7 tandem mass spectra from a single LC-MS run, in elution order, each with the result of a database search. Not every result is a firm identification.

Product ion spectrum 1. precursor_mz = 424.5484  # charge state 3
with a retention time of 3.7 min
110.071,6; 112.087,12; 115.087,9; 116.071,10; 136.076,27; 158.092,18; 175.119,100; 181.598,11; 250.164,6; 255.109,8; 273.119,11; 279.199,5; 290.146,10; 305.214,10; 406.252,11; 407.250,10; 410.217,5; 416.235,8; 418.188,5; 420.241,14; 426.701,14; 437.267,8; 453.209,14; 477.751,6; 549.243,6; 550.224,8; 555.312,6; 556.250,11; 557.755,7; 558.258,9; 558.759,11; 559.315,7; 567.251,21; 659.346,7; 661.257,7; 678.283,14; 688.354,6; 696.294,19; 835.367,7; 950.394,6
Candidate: [TMTpro]-DRENYDR
Certainty: confident, 98%
Could also be: none
Error: +0.6 ppm
Explained intensity: 67%
Cleavages seen: 6 of 6
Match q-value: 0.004
Neutral mass: 1270.623 Da
Labelled peaks: {"immonium R-NH3": 112.087, "immonium Y": 136.076, "y1-NH3": 158.092, "y1": 175.119, "y2-NH3": 273.119, "y2": 290.146, "whole tag": 305.214, "b4²⁺": 410.217, "y6-NH3²⁺": 418.188, "b1": 420.241, "y6²⁺": 426.701, "y3": 453.209, "y4-H2O": 549.243, "y4-NH3": 550.224, "b2-NH3": 559.315, "y4": 567.251, "y5-H2O": 678.283, "b3-NH3": 688.354, "y5": 696.294, "y6-NH3": 835.367}

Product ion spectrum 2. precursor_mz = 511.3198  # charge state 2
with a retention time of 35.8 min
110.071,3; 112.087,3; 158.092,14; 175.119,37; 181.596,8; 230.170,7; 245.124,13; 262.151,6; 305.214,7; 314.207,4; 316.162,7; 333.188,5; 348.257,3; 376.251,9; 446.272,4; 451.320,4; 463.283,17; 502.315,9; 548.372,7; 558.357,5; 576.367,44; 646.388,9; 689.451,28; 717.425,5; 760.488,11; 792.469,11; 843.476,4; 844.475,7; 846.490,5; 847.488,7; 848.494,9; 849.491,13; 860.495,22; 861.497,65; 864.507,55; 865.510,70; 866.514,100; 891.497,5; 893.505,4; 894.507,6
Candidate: [TMTpro]-ASLLASR
Certainty: probable, 90%
Could also be: none
Error: -0.2 ppm
Explained intensity: 37%
Cleavages seen: 6 of 6
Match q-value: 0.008
Neutral mass: 1020.625 Da
Labelled peaks: {"immonium R-NH3": 112.087, "y1-NH3": 158.092, "y1": 175.119, "y2-NH3": 245.124, "y2": 262.151, "whole tag": 305.214, "internal SLL": 314.207, "y3-NH3": 316.162, "y3": 333.188, "a1": 348.257, "b1": 376.251, "y4": 446.272, "b2": 463.283, "precursor-H2O²⁺": 502.315, "a3": 548.372, "b3-H2O": 558.357, "b3": 576.367, "y6": 646.388, "b4": 689.451, "b5": 760.488}

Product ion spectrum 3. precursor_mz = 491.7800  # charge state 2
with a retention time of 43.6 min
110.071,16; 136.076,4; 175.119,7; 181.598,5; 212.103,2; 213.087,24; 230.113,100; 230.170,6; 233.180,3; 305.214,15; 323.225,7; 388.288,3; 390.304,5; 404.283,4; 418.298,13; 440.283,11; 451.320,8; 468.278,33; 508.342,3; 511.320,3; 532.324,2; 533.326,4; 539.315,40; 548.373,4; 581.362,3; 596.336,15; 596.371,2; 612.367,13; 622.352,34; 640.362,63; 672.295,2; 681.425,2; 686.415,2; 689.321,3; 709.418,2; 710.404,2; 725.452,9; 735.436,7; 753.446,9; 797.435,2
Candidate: none found
Neutral mass: 981.545 Da

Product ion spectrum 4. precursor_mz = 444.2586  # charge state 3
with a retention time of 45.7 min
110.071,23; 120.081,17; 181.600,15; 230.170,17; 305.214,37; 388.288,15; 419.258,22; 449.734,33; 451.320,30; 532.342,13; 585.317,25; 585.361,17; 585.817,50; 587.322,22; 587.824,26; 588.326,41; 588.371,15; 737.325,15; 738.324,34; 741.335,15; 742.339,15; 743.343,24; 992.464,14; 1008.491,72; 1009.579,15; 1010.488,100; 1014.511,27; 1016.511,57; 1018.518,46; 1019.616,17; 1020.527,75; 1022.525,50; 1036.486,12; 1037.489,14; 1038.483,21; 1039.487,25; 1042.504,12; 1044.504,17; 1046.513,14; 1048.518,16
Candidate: no peptide assigned
Neutral mass: 1329.754 Da

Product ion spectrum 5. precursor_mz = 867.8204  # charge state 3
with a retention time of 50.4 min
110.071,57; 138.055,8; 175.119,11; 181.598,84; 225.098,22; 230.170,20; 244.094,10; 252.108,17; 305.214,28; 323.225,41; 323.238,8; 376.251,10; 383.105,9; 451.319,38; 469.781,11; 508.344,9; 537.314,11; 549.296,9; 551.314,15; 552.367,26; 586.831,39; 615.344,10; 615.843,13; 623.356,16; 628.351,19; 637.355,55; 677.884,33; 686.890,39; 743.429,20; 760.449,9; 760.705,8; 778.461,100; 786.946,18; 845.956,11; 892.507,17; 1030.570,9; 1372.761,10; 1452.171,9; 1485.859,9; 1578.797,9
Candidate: unassigned
Neutral mass: 2600.439 Da

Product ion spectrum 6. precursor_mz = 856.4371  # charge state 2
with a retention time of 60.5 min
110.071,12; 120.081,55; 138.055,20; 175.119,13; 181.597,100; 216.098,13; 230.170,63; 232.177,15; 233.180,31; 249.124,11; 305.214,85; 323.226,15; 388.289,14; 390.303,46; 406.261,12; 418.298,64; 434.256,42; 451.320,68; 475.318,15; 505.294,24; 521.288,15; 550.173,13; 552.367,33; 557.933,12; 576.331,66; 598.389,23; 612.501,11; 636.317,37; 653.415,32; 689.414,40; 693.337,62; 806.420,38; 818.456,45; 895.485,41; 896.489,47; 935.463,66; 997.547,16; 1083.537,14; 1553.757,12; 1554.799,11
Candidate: not identified
Neutral mass: 1710.860 Da

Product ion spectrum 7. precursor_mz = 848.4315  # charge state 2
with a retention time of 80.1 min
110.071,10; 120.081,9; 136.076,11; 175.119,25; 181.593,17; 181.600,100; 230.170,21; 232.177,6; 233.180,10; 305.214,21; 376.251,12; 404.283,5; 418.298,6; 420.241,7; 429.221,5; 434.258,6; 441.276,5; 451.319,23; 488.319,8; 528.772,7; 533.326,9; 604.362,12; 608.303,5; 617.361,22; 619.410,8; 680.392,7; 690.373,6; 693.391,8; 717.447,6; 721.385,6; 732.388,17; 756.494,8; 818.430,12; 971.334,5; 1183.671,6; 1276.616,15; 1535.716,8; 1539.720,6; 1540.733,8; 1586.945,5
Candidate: [TMTpro]-DMGIQDDELSLR
Certainty: probable, 95%
Could also be: none
Error: +0.9 ppm
Explained intensity: 27%
Cleavages seen: 7 of 11
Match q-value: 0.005
Neutral mass: 1694.848 Da
Labelled peaks: {"y1": 175.119, "whole tag": 305.214, "b1": 420.241, "y4": 488.319, "b3": 608.303, "y5": 617.361, "a4": 693.391, "b4": 721.385, "y6": 732.388, "y11": 1276.616}

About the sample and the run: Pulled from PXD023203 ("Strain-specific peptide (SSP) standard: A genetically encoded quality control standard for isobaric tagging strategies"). The sample originates from Mus musculus. Sample details: material: liver; mixed channels: liver from 8 mouse strains (129S1/SvImJ, A/J, C57BL/6J, CAST/EiJ, NOD/ShiLtJ, NZO/HlLtJ, PWK/PhJ, WSB/EiJ). Enzymatic digestion was performed using trypsin. Note that the data were acquired on Orbitrap Eclipse with HCD fragmentation.